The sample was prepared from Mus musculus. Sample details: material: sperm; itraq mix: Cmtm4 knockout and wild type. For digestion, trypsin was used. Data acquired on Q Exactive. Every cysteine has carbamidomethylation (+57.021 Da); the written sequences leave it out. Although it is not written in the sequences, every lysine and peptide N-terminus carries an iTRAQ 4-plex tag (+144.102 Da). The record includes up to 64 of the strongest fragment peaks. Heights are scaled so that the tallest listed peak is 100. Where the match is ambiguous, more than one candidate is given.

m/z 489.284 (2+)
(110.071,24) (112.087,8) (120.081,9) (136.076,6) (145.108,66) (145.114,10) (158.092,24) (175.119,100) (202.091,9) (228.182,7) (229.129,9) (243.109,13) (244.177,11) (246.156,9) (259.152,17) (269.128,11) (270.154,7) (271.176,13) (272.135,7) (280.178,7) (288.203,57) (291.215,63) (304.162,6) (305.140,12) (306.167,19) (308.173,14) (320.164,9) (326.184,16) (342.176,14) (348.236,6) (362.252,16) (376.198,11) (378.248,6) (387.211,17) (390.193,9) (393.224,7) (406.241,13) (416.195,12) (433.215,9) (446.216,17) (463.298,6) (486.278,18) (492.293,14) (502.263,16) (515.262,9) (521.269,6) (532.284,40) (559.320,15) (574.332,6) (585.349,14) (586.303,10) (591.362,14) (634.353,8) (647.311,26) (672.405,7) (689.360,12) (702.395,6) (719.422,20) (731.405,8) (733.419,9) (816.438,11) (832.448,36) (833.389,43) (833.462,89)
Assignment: NQVVFAR, 99%
Elemental formula: C41[13C]3H72N13[15N]O11 | Theoretical neutral mass: 976.5576 Da | Explained intensity: 32% | Source protein: Endoplasmic reticulum resident protein 44 (Erp44, Q9D1Q6) | Precursor neutral mass: 976.553 Da
Explained peaks: {"112.087": "Imm-R-NH3", "120.081": "Imm-F", "145.108": "whole tag", "158.092": "y1-NH3+", "175.119": "y1+", "229.129": "y2-NH3+", "246.156": "y2+", "259.152": "b1+", "376.198": "y3-NH3+", "387.211": "b2+", "393.224": "y3+", "486.278": "b3+", "492.293": "y4+", "574.332": "y5-NH3+", "585.349": "b4+", "591.362": "y5+", "702.395": "y6-NH3+", "719.422": "y6+"}